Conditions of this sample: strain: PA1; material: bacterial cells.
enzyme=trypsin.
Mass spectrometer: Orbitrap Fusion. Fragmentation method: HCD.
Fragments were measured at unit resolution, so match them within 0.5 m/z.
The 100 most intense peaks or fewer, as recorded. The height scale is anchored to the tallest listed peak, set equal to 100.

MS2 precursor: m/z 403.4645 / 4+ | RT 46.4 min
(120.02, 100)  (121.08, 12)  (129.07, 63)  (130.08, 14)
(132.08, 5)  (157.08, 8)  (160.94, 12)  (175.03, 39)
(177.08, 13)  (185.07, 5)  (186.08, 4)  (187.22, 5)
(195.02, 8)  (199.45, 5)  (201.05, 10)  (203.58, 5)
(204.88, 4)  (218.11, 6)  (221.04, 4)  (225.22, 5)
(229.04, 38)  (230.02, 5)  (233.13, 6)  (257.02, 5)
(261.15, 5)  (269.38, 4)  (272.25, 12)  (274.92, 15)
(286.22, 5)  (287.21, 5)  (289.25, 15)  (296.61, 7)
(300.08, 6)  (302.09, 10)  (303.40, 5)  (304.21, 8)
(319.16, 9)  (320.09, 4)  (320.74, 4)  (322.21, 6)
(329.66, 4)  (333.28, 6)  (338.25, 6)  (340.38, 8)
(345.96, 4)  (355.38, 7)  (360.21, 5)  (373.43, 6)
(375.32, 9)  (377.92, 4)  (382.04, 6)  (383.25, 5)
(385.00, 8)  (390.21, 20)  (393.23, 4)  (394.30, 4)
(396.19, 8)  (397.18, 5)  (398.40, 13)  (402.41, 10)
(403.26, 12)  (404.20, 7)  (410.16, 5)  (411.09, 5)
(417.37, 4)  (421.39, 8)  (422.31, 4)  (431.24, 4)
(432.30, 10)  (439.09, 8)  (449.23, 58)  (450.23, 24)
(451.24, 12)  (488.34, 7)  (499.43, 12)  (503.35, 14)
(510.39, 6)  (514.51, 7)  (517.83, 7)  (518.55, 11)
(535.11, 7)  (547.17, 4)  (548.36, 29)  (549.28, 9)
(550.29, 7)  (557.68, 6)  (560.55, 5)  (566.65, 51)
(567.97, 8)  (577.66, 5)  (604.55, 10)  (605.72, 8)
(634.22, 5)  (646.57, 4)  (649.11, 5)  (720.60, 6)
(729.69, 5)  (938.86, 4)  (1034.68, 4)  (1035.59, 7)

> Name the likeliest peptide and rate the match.
FGFKPPSDMTISKR
Chance of being right: 99%

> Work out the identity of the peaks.
immonium F (120.02); y1 (175.03); a2 (177.08); b5++ (289.25); y3 (390.21); y4 (503.35); y9++ (517.83); y10++ (566.65); y5 (604.55)

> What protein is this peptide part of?
Uncharacterized protein (KEC54_11315, A0A2N9ATB1), residues 44 to 57 (other genes whose proteins hold it: 1).

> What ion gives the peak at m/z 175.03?
Identity of m/z 175.03: y1 - the last residue (R), charge 1+.

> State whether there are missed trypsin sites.
Cleavage was missed after K13, for a total of 1.

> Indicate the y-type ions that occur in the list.
y1, y3, y4, y5, y9 and y10.